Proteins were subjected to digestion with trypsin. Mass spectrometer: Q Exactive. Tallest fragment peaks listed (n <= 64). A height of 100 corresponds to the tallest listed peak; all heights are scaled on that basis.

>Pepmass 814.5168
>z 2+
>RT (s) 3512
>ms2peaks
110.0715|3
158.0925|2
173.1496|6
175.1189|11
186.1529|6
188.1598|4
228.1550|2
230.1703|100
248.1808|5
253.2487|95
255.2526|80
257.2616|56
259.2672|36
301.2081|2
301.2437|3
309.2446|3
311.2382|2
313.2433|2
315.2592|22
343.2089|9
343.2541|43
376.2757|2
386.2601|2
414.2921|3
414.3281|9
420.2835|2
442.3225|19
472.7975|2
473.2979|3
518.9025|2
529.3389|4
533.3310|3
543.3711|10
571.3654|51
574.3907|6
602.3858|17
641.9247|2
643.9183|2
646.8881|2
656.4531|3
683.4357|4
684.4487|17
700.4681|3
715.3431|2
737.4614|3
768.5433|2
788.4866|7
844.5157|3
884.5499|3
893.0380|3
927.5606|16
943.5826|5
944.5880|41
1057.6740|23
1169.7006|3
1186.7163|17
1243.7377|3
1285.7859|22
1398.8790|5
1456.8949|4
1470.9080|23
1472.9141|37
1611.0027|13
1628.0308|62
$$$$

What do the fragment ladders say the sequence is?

The precursor at m/z 814.5168, charge 2+, has a neutral mass of 1627.019 Da.

y series, read from the C-terminus, starting from water plus a proton (19.018):
y1 175.1189: +156.1011 = R
y3 343.2089: +168.0900 = a gap (could be A + P, in either order)
y4 700.4681: +357.2592 = K(+229.16)
y6 944.5880: +244.1199 = a gap (could be F + P, or L/I + M, in either order)
y7 1057.6740: +113.0860 = L/I
y8 1186.7163: +129.0423 = E
y9 1285.7859: +99.0696 = V
Final y -> MH+: 342.24 = L/I with the terminal +229.16

Starting from a proton (1.007), the b series reads from the N-terminus:
b1 343.2541: +342.2468 = L/I with the terminal +229.16
b2 442.3225: +99.0684 = V
b3 571.3654: +129.0429 = E
b4 684.4487: +113.0833 = L/I

Putting the steps together: [+229.1629]-LVEL<gap 244.1199>K[+229.1629]<gap 168.0900>R. This is not a full sequence. I and L are not distinguished.

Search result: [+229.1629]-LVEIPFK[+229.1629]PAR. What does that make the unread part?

244.1199: PF, 244.121 by calculation
168.0900: PA, 168.090 by calculation
Whole peptide: calculated 1627.023 Da, measured 1627.019.

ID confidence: 99%
Peak identities:
175.12,y1
343.21,y3
700.47,y4
944.59,y6
472.80,y6^2+
1057.67,y7
529.34,y7^2+
1186.72,y8
1285.79,y9
343.25,b1
442.32,b2
571.37,b3
684.45,b4
158.09,y1-NH3
683.44,y4-NH3
927.56,y6-NH3
315.26,a1
414.33,a2
543.37,a3
656.45,a4
1628.03,prec
602.39,internal-PFK[+229.1629]
230.17,cleaved tag